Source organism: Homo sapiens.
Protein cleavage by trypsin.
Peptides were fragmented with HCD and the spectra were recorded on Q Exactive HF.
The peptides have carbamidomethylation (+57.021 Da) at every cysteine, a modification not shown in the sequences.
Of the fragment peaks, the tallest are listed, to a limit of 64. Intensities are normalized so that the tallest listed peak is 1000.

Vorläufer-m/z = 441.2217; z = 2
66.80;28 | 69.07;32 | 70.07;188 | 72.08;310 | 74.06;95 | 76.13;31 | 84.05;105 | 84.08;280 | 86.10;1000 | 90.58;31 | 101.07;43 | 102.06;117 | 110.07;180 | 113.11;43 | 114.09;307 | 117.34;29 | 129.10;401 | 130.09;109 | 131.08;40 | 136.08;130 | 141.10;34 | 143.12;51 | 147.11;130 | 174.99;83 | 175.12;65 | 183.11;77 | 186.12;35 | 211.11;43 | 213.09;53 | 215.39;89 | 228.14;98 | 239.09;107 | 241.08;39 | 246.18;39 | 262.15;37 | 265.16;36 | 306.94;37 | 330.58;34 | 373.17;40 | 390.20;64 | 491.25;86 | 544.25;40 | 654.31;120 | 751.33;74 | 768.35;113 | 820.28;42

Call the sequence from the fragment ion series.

Precursor at m/z 441.2217 and 2+, hence neutral mass 880.429 Da.

Reading from the C-terminal end, the y series starts at water plus a proton (19.018):
y1 147.11: +128.09 = K
y3 390.20: +243.09 = a gap that could be D + Q, or E + N, or G + W
y4 491.25: +101.05 = T
y5 654.31: +163.06 = Y
y6 768.35: +114.04 = N
Subtracting the last y ion from MH+: 113.09 = L/I

Result: LNYT<gap 243.09>K, incomplete where a mass is shown. L stands for leucine or isoleucine, which have the same mass.

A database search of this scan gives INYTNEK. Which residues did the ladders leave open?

Gap 243.09 -> NE (243.086)
Total: 880.429 Da calculated, 880.429 Da from the precursor.

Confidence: very strong
Ions assigned: 74.06 [Imm-T]; 84.05 [Imm-E-H2O]; 84.08 [Imm-K-NH3]; 86.10 [Imm-L/I]; 102.06 [Imm-E]; 129.10 [y1-H2O]; 130.09 [y1-NH3]; 136.08 [Imm-Y]; 147.11 [y1]; 211.11 [b2-NH3]; 228.14 [b2]; 373.17 [y3-NH3]; 390.20 [y3]; 491.25 [y4]; 654.31 [y5]; 751.33 [y6-NH3]; 768.35 [y6]